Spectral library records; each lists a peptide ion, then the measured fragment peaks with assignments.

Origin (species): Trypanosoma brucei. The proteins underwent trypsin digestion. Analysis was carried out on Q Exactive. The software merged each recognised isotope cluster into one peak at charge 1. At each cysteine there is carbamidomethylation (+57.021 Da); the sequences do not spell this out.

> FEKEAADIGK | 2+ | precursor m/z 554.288
101.072 3
102.056 6 E immonium
110.072 6
120.081 32 F immonium
128.107 2
129.103 52 y1-H2O
130.087 9 y1-NH3
136.076 5
140.071 2
141.102 2
147.113 17 y1
157.097 2
158.093 2
173.129 4
175.120 13
185.092 4
186.091 3
186.124 7 y2-H2O
189.087 2
201.123 2
204.135 23 y2
240.135 8 int. EK-H2O
246.182 3
249.124 20 a2
258.146 2 int. EK
277.119 8 b2
290.146 3
303.146 4
317.219 20 y3
320.173 2
327.130 2
345.225 14
351.204 6
369.138 3
387.152 3 int. EAAD
404.191 2
432.247 5 y4
474.167 2
503.283 4 y5
515.247 9
534.255 4 b4
574.321 12 y6
590.289 6
628.330 3
631.314 5
658.356 6
685.353 6 y7-H2O
703.363 25 y7
759.373 6
761.358 12
789.396 3
790.400 3
791.360 8 b7
814.433 6 y8-NH3
818.380 3
831.457 36 y8
842.408 3
904.453 3
906.411 3
942.489 8 y9-H2O
960.500 3 y9
1071.536 2
1088.548 2
1105.574 100
How sure: 0.99